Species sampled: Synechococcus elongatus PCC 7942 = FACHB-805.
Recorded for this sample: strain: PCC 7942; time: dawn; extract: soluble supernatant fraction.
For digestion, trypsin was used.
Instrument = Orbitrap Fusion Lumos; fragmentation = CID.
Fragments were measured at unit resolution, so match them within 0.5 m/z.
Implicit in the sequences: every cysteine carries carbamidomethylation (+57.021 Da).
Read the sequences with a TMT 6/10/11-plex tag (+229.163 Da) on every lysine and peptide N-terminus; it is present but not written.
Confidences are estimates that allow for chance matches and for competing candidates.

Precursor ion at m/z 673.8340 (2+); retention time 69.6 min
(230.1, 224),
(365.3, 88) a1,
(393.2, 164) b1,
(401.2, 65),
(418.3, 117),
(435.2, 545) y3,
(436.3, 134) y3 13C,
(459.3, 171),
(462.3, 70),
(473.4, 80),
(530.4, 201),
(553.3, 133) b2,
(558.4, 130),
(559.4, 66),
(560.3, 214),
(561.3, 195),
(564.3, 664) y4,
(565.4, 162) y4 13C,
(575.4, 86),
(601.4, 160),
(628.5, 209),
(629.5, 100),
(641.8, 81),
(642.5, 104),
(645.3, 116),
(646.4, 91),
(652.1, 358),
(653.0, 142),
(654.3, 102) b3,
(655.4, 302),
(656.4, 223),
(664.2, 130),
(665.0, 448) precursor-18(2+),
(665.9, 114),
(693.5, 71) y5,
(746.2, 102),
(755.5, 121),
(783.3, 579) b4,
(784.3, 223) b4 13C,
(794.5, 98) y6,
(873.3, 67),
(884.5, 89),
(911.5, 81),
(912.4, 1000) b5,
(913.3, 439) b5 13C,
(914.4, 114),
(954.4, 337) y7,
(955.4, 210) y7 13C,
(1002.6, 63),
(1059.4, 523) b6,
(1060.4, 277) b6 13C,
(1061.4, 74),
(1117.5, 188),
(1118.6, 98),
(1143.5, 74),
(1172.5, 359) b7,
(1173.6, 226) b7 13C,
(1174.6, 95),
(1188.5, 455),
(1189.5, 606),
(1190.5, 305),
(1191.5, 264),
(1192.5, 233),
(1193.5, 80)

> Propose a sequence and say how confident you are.
* YCTEEFLR (confident)